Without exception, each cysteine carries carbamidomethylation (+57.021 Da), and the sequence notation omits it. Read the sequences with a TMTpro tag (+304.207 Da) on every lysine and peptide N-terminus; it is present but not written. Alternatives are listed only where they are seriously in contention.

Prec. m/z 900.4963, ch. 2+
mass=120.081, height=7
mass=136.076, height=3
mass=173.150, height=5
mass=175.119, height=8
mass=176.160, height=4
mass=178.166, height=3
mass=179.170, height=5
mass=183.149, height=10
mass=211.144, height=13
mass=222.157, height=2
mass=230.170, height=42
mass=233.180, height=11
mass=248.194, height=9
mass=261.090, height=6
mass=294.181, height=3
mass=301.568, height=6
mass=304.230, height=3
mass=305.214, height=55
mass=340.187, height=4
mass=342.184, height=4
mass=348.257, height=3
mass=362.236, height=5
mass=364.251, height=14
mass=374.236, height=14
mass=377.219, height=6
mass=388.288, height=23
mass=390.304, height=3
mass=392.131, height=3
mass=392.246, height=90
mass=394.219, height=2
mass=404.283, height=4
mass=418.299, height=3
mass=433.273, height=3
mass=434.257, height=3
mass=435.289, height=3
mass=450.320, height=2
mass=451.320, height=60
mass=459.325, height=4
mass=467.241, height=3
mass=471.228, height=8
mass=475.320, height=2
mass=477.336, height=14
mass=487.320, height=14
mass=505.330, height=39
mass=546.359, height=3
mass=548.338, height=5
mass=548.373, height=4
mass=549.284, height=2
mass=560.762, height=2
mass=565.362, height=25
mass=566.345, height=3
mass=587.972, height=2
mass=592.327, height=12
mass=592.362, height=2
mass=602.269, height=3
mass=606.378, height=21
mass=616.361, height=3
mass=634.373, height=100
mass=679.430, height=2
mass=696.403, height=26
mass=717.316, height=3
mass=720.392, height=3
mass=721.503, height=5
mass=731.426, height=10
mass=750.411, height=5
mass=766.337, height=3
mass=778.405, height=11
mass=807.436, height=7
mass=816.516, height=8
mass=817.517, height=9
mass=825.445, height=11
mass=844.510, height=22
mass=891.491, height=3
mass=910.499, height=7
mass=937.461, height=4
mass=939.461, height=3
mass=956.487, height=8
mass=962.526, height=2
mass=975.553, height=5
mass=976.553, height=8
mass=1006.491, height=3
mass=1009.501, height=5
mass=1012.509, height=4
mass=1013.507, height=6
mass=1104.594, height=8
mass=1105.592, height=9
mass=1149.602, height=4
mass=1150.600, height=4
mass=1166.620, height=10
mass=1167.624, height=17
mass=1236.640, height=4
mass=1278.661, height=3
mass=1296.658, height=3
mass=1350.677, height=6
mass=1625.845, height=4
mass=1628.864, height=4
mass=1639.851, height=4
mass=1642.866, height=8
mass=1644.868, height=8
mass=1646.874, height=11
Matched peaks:
  451.320 y1
  565.362 y2
  696.403 y3
  825.445 y4
  956.487 y5
  1166.620 y7
  392.246 b1
  505.330 b2
  634.373 b3
  731.426 b4
  844.510 b5
  975.553 b6
  1104.594 b7
  548.338 y2-NH3
  807.436 y4-H2O
  939.461 y5-NH3
  1149.602 y7-NH3
  487.320 b2-H2O
  616.361 b3-H2O
  364.251 a1
  477.336 a2
  606.378 a3
  816.516 a5
  891.491 precursor-H2O 2+
  183.149 internal-PL-CO
  211.144 internal-PL
  261.090 internal-ME
  340.187 internal-LEP
  342.184 internal-PLM
  392.131 internal-MEM
  471.228 internal-EPLM
  602.269 internal-PLMEM
  305.214 whole tag
  1105.592 b7 iso1
  1150.600 y7-NH3 iso1
Proposed sequence: SLEPLMEMNK
Confidence: 0.99
Runners-up: none
Modifications: only the fixed ones
Precursor mass error: -2.1 ppm
Cleavages seen: 9 of 9
From protein: Disks large homolog 2 (Dlg2, Q63622)
Residues: 782-791
Organism: Rattus norvegicus
Residues whose order the peaks leave open: none

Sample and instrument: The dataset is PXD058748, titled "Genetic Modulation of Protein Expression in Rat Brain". The sample was prepared from Rattus norvegicus. Sample conditions: material: whole brain. Digestion: trypsin. MS/MS on Orbitrap Fusion, fragmentation by HCD.